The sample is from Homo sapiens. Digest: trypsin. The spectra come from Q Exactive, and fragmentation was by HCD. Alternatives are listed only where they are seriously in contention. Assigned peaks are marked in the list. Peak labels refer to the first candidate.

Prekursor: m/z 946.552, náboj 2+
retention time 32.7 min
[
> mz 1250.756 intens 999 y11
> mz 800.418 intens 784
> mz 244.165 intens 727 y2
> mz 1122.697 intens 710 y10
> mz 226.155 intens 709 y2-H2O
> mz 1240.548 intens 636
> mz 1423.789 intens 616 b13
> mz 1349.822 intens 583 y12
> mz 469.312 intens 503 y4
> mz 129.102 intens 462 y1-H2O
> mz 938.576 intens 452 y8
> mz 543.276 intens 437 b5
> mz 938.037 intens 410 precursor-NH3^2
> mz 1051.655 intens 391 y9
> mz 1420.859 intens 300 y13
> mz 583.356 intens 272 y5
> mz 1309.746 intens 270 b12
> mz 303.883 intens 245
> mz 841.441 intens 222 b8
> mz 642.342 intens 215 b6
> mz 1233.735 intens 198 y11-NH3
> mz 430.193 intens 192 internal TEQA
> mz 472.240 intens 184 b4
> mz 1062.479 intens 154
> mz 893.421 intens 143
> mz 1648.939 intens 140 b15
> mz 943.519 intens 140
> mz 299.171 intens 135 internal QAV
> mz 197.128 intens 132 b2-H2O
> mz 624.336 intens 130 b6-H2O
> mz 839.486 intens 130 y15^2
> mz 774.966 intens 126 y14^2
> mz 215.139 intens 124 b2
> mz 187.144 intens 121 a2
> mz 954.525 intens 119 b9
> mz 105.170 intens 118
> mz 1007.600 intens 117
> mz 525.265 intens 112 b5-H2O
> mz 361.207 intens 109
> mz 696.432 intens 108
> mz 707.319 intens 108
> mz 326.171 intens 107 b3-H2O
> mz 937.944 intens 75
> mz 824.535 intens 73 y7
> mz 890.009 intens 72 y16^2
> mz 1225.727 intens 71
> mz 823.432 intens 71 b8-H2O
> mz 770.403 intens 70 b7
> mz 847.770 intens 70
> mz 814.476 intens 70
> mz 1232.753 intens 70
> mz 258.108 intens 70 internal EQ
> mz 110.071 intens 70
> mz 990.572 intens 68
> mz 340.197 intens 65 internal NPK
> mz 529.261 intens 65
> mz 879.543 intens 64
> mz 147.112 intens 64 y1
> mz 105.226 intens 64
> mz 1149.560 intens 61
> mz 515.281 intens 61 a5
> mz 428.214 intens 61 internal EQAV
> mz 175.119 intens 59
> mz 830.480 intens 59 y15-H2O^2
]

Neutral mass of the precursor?
The m/z less the proton mass (1.00728), all multiplied by 2, is 1891.089 Da.

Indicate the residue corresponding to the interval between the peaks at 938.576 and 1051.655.
A gap of 113.079 fits leucine or isoleucine (L/I), residue mass 113.084.

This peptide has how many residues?
17 residues in total.

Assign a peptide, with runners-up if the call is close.
#1 LTEQAVQAINKLNPKPK | 99%